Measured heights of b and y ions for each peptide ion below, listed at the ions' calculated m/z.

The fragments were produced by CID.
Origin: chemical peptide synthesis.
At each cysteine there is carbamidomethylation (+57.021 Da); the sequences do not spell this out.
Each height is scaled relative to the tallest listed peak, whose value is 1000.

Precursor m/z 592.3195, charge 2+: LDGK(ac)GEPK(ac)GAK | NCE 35
218.150(40) [y2]
229.118(40) [b2]
257.137(10) [b5++]
271.668(40) [y5++]
275.171(170) [y3]
286.140(30) [b3]
445.277(30) [y4]
449.753(100) [y8++]
456.245(440) [b4]
478.264(420) [y9++]
483.748(20) [b9++]
513.267(50) [b5]
519.267(30) [b10++]
535.777(100) [y10++]
542.330(910) [y5]
642.309(220) [b6]
671.372(120) [y6]
728.394(1000) [y7]
739.362(10) [b7]
898.499(40) [y8]
909.468(140) [b8]
955.521(110) [y9]
966.489(40) [b9]
1037.526(170) [b10]
1070.548(20) [y10]

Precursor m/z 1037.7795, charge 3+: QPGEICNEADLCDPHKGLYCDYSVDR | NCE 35
389.214(10) [y3]
476.246(20) [y4]
525.267(10) [b5]
639.310(120) [y5]
688.319(70) [y11++]
754.337(20) [y6]
756.849(30) [y12++]
805.375(1000) [y13++]
862.888(60) [y14++]
868.854(20) [b15++]
914.367(40) [y7]
932.901(10) [b16++]
942.904(40) [y15++]
999.420(260) [b9]
1017.954(20) [b18++]
1056.959(20) [y17++]
1077.431(70) [y8]
1092.478(130) [y18++]
1099.486(20) [b19++]
1114.447(10) [b10]
1156.999(20) [y19++]
1190.515(20) [y9]
1214.021(120) [y20++]
1237.015(20) [b21++]
1247.536(100) [y10]
1294.036(290) [y21++]
1350.578(90) [y22++]
1375.631(20) [y11]
1443.610(70) [y24++]
1502.589(40) [b13]
1609.743(20) [y13]

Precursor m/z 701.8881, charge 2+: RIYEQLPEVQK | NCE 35
275.171(80) [y2]
357.213(10) [y6++]
374.240(190) [y3]
402.224(20) [b6++]
433.256(30) [b3]
450.751(20) [b7++]
485.764(10) [y8++]
503.282(30) [y4]
515.272(20) [b8++]
562.298(190) [b4]
564.806(30) [b9++]
567.295(20) [y9++]
600.335(550) [y5]
628.835(20) [b10++]
690.357(170) [b5]
713.419(50) [y6]
803.441(1000) [b6]
841.478(60) [y7]
900.494(40) [b7]
970.520(20) [y8]
1029.536(580) [b8]
1128.605(500) [b9]
1133.584(20) [y9]
1246.668(20) [y10]
1256.663(250) [b10]

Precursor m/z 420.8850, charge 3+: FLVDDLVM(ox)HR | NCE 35
175.119(10) [y1]
261.160(140) [b2]
279.644(20) [y4++]
312.178(10) [y2]
336.187(40) [y5++]
393.700(70) [y6++]
451.213(100) [y7++]
459.213(30) [y3]
475.255(30) [b4]
500.748(1000) [y8++]
557.290(180) [y9++]
558.282(30) [y4]
590.282(10) [b5]

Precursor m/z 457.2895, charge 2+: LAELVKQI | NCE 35
132.102(70) [y1]
185.128(490) [b2]
244.166(20) [y4++]
260.160(230) [y2]
314.171(360) [b3]
327.713(30) [b6++]
365.229(150) [y6++]
388.255(700) [y3]
391.742(640) [b7++]
400.747(110) [y7++]
427.255(470) [b4]
487.324(660) [y4]
526.324(720) [b5]
600.408(470) [y5]
654.419(330) [b6]
729.451(1000) [y6]
782.477(890) [b7]
800.488(160) [y7]

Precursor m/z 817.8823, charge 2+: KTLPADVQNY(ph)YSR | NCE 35
262.151(40) [y2]
313.679(20) [b6++]
343.234(90) [b3]
363.213(20) [b7++]
425.214(30) [y3]
427.243(10) [b8++]
484.264(70) [b9++]
505.211(80) [y7++]
511.324(60) [b5]
562.724(20) [y8++]
626.351(320) [b6]
646.769(440) [y10++]
668.244(100) [y4]
687.310(80) [b11++]
703.311(310) [y11++]
725.419(90) [b7]
730.826(20) [b12++]
753.835(210) [y12++]
782.287(280) [y5]
853.478(40) [b8]
910.345(30) [y6]
967.521(30) [b9]
1009.414(610) [y7]
1124.441(160) [y8]
1195.478(120) [y9]
1292.531(1000) [y10]
1373.614(40) [b11]
1405.615(100) [y11]
1460.646(20) [b12]
1506.662(100) [y12]

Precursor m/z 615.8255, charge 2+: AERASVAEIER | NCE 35
175.119(97) [y1]
201.087(48) [b2]
258.132(65) [b5++]
304.162(48) [y2]
309.166(32) [y5++]
343.185(97) [b7++]
357.188(161) [b3]
358.701(65) [y6++]
402.217(32) [y7++]
407.706(48) [b8++]
417.246(419) [y3]
428.225(65) [b4]
437.735(48) [y8++]
464.248(48) [b9++]
515.257(129) [b5]
515.786(1000) [y9++]
528.770(129) [b10++]
546.288(81) [y4]
580.307(290) [y10++]
685.363(129) [b7]
716.394(145) [y6]
803.426(258) [y7]
814.405(629) [b8]
874.463(419) [y8]
927.489(194) [b9]
1030.564(32) [y9]
1056.532(500) [b10]

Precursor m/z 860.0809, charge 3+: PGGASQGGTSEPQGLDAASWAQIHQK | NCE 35
275.171(50) [y2]
283.140(60) [b4]
327.190(10) [y5++]
362.709(20) [y6++]
370.172(60) [b5]
412.230(180) [y3]
455.748(60) [y7++]
498.231(110) [b6]
499.264(140) [y8++]
525.314(180) [y4]
534.783(70) [y9++]
555.252(30) [b7]
570.301(150) [y10++]
612.274(50) [b8]
627.815(130) [y11++]
653.373(280) [y5]
684.357(40) [y12++]
712.868(140) [y13++]
713.321(160) [b9]
724.410(540) [y6]
776.897(40) [y14++]
800.353(100) [b10]
825.423(1000) [y15++]
889.945(60) [y16++]
910.489(370) [y7]
929.396(640) [b11]
933.461(180) [y17++]
983.984(120) [y18++]
997.521(660) [y8]
1012.495(230) [y19++]
1026.449(40) [b12]
1041.006(760) [y20++]
1068.558(350) [y9]
1105.035(130) [y21++]
1139.596(320) [y10]
1148.551(340) [y22++]
1152.536(520) [b24++]
1154.507(150) [b13]
1184.070(40) [y23++]
1211.529(120) [b14]
1212.581(130) [y24++]
1216.565(210) [b25++]
1241.091(50) [y25++]
1254.623(250) [y11]
1324.613(100) [b15]
1367.707(30) [y12]
1424.728(60) [y13]
1439.640(90) [b16]
1510.677(30) [b17]
1581.714(50) [b18]
1649.839(30) [y15]
1668.746(40) [b19]

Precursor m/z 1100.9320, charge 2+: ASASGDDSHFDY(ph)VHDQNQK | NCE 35
389.214(90) [y3]
489.194(70) [b6]
517.273(410) [y4]
604.221(170) [b7]
632.300(380) [y5]
691.253(40) [b8]
716.756(30) [b13++]
755.809(50) [y11++]
769.359(790) [y6]
785.286(10) [b14++]
799.325(330) [y12++]
828.312(280) [b9]
842.799(30) [b15++]
856.839(570) [y13++]
868.427(320) [y7]
906.828(50) [b16++]
914.352(90) [y14++]
942.863(190) [y15++]
963.850(280) [b17++]
975.380(390) [b10]
986.379(460) [y16++]
1021.897(520) [y17++]
1027.879(1000) [b18++]
1065.413(150) [y18++]
1090.407(410) [b11]
1111.457(230) [y8]
1226.484(410) [y9]
1333.437(350) [b12]
1373.552(480) [y10]
1432.505(560) [b13]
1510.611(100) [y11]
1569.564(310) [b14]
1597.643(420) [y12]
1684.591(600) [b15]
1712.670(100) [y13]
1812.650(130) [b16]
1884.719(10) [y15]
1926.693(70) [b17]